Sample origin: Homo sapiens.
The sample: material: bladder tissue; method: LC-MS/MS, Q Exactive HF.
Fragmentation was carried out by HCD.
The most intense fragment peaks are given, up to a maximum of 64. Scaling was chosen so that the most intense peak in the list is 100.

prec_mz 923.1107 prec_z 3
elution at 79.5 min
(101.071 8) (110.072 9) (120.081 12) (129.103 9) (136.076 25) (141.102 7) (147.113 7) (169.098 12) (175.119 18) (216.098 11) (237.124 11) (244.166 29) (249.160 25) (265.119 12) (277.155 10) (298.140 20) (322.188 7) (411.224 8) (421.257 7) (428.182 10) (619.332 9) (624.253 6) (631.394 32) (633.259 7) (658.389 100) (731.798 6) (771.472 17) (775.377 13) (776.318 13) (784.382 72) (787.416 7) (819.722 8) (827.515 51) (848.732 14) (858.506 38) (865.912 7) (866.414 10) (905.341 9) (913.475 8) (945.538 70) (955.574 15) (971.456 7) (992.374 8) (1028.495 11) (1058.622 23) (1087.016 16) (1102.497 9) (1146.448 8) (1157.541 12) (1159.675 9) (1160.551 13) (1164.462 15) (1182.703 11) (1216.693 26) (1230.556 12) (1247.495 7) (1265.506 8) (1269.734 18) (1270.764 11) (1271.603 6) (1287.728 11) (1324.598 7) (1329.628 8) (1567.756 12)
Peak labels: 175.119: y1, 658.389: y6, 771.472: y7, 858.506: y8, 945.538: y9, 1058.622: y10, 1159.675: y11, 1216.693: y12, 1287.728: y13, 905.341: b7, 992.374: b8, 1164.462: b10, 1265.506: b11, 633.259: b11²⁺, 776.318: b14²⁺, 1146.448: b10-H2O, 1247.495: b11-H2O, 624.253: b11-H2O²⁺, 731.798: b13-H2O²⁺, 216.098: internal QS, 101.071: Imm-Q, 110.072: Imm-H, 120.081: Imm-F
Peptide call: DDFFHDQSTATSQAGTLSSIPTALTR
Confidence in the match: 0.99
Alternatives: -
Chemical formula: C118H183N33O44
Monoisotopic mass: 2766.3097 Da
Bonds covered: 13 of 25
Taxon: Homo sapiens